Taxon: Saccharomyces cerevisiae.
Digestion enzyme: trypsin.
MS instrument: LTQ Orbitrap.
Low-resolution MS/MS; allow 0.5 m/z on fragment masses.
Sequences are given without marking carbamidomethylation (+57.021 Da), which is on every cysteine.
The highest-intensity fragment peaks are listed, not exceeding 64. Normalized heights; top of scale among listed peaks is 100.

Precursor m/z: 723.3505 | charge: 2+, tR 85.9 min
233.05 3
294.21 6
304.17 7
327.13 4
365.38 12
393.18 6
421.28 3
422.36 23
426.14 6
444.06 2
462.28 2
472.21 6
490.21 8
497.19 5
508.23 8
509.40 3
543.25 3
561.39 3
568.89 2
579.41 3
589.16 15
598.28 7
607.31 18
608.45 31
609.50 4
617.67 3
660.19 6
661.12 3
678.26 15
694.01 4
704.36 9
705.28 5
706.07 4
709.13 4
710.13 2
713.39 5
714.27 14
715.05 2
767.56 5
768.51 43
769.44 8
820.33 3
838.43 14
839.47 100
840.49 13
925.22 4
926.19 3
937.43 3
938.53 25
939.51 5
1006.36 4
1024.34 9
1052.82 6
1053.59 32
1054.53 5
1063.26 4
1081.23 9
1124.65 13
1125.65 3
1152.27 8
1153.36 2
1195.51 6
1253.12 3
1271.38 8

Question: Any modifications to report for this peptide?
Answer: Yes: a heavy SILAC label on R13.

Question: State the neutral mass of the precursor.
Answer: 1444.686 Da, calculated as (m/z − 1.00728) × 2.

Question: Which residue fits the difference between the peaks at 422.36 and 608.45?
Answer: A residue mass of 186.08, that of tryptophan (W), matches the observed gap of 186.09.

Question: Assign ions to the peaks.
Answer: 839.47 -> y7, 768.51 -> y6, 1053.59 -> y9, 608.45 -> y5, 938.53 -> y8, 422.36 -> y4, 607.31 -> b6, 678.26 -> b7, 589.16 -> b6-H2O or y11-H2O(2+), 838.43 -> b8, 714.27 -> precursor-H2O(2+), 1124.65 -> y10, 840.49 -> y7+i, 365.38 -> y3, 1024.34 -> b9, 490.21 -> b5-H2O, 508.23 -> b5, 769.44 -> y6+i, 304.17 -> b3-H2O, 393.18 -> b4, 1054.53 -> y9+i, 939.51 -> y8+i, 1006.36 -> b9-H2O, 609.50 -> y5+i, 1125.65 -> y10+i, 820.33 -> b8-H2O, 509.40 -> b5+i, 233.05 -> b2-H2O

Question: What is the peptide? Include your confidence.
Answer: YSAADVACWGALR(+6)
Reliability: 99%

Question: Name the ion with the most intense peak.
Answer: m/z 839.47 represents y7, namely the last 7 residues (ACWGALR), charge 1+.

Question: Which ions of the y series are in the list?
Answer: y3, y4, y5, y6, y7, y8, y9 and y10.

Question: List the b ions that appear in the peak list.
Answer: b4, b5, b6, b7, b8 and b9.